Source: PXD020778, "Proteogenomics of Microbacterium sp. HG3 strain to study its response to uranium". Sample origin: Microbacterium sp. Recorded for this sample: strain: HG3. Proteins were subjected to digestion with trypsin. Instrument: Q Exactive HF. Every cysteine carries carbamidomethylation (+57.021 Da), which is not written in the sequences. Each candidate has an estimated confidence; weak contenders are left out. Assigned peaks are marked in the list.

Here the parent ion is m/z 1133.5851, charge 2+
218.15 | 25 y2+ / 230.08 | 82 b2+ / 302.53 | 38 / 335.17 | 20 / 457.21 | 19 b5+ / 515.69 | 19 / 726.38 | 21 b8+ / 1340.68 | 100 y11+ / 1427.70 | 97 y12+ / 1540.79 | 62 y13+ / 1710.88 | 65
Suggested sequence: DNIGGVGLLSPELTKEFYDAK [0.90]
Mods: none; Calculated mass: 2265.1529 Da; Matched intensity: 74%; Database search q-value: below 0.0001; Observed mass: 2265.156 Da; Stretches of unproven order: D1-N2, I3-G5, V6-L8, P11-D19, A20-K21